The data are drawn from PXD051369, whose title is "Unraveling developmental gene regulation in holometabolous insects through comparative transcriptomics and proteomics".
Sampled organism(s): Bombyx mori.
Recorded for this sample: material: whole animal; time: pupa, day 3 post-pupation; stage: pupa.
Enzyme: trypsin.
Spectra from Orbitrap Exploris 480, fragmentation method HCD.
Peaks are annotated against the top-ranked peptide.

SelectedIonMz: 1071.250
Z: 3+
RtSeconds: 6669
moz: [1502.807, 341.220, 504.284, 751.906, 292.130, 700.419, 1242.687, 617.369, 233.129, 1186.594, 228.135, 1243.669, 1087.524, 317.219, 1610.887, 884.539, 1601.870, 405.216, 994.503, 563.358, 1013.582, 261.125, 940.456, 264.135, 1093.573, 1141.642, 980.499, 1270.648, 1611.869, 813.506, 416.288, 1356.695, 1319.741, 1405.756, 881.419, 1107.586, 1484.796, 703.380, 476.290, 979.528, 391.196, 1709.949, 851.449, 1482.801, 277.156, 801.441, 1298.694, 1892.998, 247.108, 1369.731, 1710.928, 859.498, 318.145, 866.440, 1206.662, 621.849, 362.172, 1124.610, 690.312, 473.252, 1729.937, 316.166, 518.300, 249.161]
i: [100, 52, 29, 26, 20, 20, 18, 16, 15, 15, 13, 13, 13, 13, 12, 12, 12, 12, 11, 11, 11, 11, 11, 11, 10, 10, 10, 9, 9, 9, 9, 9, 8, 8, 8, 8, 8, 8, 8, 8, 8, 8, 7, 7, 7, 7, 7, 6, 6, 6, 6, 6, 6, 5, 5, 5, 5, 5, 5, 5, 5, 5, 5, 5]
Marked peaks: 1502.807 is y13, 341.220 is b3, 504.284 is b4, 751.906 is y13++, 292.130 is QY internal, 700.419 is y6, 1242.687 is y11, 617.369 is b5, 233.129 is PY-CO internal, 228.135 is VQ internal, 317.219 is y3, 884.539 is y8, 1601.870 is y14, 405.216 is QYI internal, 563.358 is y5, 1013.582 is y9, 261.125 is PY internal, 264.135 is QY-CO internal, 1141.642 is y10, 813.506 is y7, 416.288 is y4, 1319.741 is b10, 1405.756 is y12, 1484.796 is y13-H2O, 703.380 is y12++, 476.290 is a4, 1482.801 is b11, 277.156 is YI internal, 801.441 is y14++, 1892.998 is y16, 859.498 is b7, 621.849 is y11++, 362.172 is PYT internal, 1124.610 is y10-NH3, 690.312 is PYTQEA internal, 1729.937 is y15, 518.300 is QYII internal, 249.161 is YI-CO internal
Best match: IVQYIIEFK(cam)QYQVPYTQEALHFVGLK (likely)
Neutral mass: 3210.728 Da